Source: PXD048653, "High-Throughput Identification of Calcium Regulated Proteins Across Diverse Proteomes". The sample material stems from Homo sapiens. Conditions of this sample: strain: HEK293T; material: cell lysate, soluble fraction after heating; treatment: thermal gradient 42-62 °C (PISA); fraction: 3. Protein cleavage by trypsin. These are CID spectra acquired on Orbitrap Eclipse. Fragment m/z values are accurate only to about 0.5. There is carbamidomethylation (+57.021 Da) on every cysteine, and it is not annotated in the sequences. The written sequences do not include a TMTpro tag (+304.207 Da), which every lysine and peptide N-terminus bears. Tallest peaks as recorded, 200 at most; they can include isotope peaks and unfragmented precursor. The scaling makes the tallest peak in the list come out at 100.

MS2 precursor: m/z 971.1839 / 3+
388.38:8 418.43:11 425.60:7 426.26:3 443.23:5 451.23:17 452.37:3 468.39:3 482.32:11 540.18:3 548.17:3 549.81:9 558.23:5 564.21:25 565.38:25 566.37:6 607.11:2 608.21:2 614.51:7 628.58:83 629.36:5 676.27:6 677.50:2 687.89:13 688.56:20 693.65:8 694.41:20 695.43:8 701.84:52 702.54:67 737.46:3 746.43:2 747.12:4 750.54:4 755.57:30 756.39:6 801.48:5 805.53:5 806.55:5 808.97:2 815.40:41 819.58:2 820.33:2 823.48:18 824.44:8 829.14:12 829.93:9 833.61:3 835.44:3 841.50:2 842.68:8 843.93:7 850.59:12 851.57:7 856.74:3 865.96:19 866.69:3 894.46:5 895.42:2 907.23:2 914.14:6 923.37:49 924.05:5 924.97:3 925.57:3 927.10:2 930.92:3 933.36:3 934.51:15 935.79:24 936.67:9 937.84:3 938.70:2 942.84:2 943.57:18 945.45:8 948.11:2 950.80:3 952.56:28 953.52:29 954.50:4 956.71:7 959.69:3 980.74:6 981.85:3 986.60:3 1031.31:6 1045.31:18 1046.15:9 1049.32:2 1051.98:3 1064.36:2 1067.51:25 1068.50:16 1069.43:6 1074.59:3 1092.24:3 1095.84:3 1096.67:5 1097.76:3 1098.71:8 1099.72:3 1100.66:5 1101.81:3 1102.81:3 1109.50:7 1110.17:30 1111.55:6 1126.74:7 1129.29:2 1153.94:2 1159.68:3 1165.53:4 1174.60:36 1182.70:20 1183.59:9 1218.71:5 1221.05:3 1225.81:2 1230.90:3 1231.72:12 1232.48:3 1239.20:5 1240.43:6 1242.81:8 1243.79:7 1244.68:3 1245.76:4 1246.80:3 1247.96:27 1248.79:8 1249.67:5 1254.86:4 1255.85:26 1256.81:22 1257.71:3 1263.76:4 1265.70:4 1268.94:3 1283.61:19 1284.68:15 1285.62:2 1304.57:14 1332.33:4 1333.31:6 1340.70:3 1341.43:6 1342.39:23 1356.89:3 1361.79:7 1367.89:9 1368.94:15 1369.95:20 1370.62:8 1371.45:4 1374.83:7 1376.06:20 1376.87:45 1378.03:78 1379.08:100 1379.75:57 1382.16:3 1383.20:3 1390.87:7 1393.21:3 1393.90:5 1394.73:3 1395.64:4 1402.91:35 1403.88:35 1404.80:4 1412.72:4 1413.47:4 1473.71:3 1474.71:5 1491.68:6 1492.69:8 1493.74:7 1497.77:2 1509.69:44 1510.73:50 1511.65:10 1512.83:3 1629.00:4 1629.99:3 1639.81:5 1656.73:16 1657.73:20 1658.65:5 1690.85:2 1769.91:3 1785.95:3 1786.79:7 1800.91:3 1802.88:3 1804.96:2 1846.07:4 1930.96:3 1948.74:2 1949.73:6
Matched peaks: 451.23 y1 | 565.38 y2 | 694.41 y3 | 823.48 y4 | 952.56 y5 | 1067.51 y6 | 1182.70 y7 | 1283.61 y8 | 1412.72 y9 | 1509.69 y10 | 755.57 y10^2 | 1656.73 y11 | 829.14 y11^2 | 1247.96 y15^2 | 418.43 b1 | 850.59 b2 | 482.32 b3^2 | 1126.74 b4 | 564.21 b4^2 | 1255.85 b5 | 628.58 b5^2 | 1402.91 b6 | 701.84 b6^2 | 1629.00 b8 | 815.40 b8^2 | 865.96 b9^2 | 923.37 b10^2 | 1045.31 b12^2 | 934.51 y5-H2O | 833.61 b2-NH3 | 935.79 a3 | 452.37 y1+i | 566.37 y2+i | 695.43 y3+i | 824.44 y4+i | 851.57 b2+i | 1068.50 y6+i | 1183.59 y7+i | 1256.81 b5+i | 1284.68 y8+i | 1403.88 b6+i | 1510.73 y10+i | 1629.99 b8+i | 1657.73 y11+i
Likeliest peptide: IKIYEFPETDDEEENK
Estimated probability: 99%
Formula: C112[13C]21H206N22[15N]6O43 | Precursor error: -0.7 ppm | Share of listed intensity explained: 44% | Bonds covered: 15 of 15 | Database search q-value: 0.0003 | Protein match: Septin-7 (SEPTIN7, Q16181) | Location: 220-235 | Protein's organism: Homo sapiens | Precursor neutral mass: 2910.530 Da